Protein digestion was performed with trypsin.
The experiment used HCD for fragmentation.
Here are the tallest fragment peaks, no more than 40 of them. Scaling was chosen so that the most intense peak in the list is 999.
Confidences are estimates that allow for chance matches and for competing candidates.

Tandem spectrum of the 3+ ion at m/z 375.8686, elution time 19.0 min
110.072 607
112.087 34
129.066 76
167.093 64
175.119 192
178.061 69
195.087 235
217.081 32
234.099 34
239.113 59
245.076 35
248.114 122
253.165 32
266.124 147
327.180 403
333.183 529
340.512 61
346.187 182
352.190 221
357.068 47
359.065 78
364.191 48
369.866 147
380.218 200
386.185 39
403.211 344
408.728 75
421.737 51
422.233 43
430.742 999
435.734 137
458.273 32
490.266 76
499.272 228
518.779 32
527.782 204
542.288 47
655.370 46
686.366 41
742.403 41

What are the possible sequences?
#1 AGHTSLRPMR (99%)

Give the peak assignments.
- imm(H), 110.07
- imm(R-NH3), 112.09
- b2+, 129.07
- internal GH-CO, 167.09
- y1+, 175.12
- internal GH, 195.09
- internal HT, 239.11
- b3-H2O+, 248.11
- b3+, 266.12
- y8+++, 333.18
- y9+++, 352.19
- p-H2O+++, 369.87
- y6++, 380.22
- y3-NH3+, 386.19
- y3+, 403.21
- y7-H2O++, 421.74
- y7-NH3++, 422.23
- y7++, 430.74
- internal TSLR, 458.27
- y8-H2O++, 490.27
- y8++, 499.27
- y9-H2O++, 518.78
- y9++, 527.78
- y4-NH3+, 542.29
- y5-NH3+, 655.37
- y6-NH3+, 742.40